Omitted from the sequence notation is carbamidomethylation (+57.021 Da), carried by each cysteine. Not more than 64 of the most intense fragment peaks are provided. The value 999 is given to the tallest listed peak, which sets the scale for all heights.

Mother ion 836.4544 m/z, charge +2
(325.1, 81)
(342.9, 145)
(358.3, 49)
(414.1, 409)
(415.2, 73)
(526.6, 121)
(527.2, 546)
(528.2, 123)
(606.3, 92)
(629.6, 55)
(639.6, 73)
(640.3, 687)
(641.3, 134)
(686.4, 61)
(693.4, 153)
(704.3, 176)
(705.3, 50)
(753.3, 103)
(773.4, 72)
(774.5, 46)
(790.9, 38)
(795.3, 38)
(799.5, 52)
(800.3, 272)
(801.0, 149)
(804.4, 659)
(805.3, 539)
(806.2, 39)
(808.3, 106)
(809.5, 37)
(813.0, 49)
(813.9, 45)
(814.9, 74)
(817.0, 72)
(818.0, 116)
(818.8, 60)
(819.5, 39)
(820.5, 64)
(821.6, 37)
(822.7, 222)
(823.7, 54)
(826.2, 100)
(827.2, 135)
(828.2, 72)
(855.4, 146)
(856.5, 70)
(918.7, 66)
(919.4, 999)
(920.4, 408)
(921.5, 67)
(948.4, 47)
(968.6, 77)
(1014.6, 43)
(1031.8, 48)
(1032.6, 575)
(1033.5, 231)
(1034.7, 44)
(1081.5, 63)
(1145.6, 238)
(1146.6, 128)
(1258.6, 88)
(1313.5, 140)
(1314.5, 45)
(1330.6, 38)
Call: (+42.01)-AASAALILPESPSM(+15.99)KK 99%
Modified residues: acetylation on the N-terminus and oxidation on M14
Monoisotopic mass: 1670.8913 Da
Precursor error: +1.8 ppm
Bond coverage: 7 of 15
Organism: Mus musculus
Neutral mass: 1670.894 Da
Identified fragments:
(325.1, 81) b4-18
(342.9, 145) b4
(358.3, 49) unassigned
(414.1, 409) b5
(415.2, 73) b5 iso1
(526.6, 121) unassigned
(527.2, 546) b6
(528.2, 123) b6 iso1
(606.3, 92) y5
(629.6, 55) unassigned
(639.6, 73) unassigned
(640.3, 687) b7
(641.3, 134) b7 iso1
(686.4, 61) unassigned
(693.4, 153) y6
(704.3, 176) unassigned
(705.3, 50) unassigned
(753.3, 103) b8
(773.4, 72) unassigned
(774.5, 46) unassigned
(790.9, 38) unassigned
(795.3, 38) unassigned
(799.5, 52) unassigned
(800.3, 272) unassigned
(801.0, 149) unassigned
(804.4, 659) y7-18
(805.3, 539) unassigned
(806.2, 39) unassigned
(808.3, 106) unassigned
(809.5, 37) unassigned
(813.0, 49) unassigned
(813.9, 45) unassigned
(814.9, 74) unassigned
(817.0, 72) unassigned
(818.0, 116) unassigned
(818.8, 60) unassigned
(819.5, 39) unassigned
(820.5, 64) unassigned
(821.6, 37) unassigned
(822.7, 222) unassigned
(823.7, 54) unassigned
(826.2, 100) unassigned
(827.2, 135) precursor-18(2+)
(828.2, 72) unassigned
(855.4, 146) unassigned
(856.5, 70) unassigned
(918.7, 66) unassigned
(919.4, 999) y8
(920.4, 408) y8 iso1
(921.5, 67) unassigned
(948.4, 47) unassigned
(968.6, 77) unassigned
(1014.6, 43) y9-18
(1031.8, 48) unassigned
(1032.6, 575) y9
(1033.5, 231) y9 iso1
(1034.7, 44) unassigned
(1081.5, 63) unassigned
(1145.6, 238) y10
(1146.6, 128) y10 iso1
(1258.6, 88) y11
(1313.5, 140) unassigned
(1314.5, 45) unassigned
(1330.6, 38) unassigned

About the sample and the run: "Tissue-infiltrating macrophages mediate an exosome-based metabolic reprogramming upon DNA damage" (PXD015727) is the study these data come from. The sample analysed here came from Mus musculus. Serum-free BMDM media (24 h) concentrated with Amicon filters, 10% SDS-PAGE, lane cut into 16 slices, in-gel trypsin digestion; nLC-ESI-MS/MS on LTQ-Orbitrap XL with Easy nLC, C18 Reprosil column, water-acetonitrile gradient. Experimental condition: run type: fraction series; material: bone marrow-derived macrophage conditioned medium; medium: serum-free medium; time: 24 hours culture; extract: SDS-PAGE gel slices, in-gel trypsin digest. Proteins were cut into peptides with trypsin. Fragment masses are of low resolution, good to about 0.5 m/z.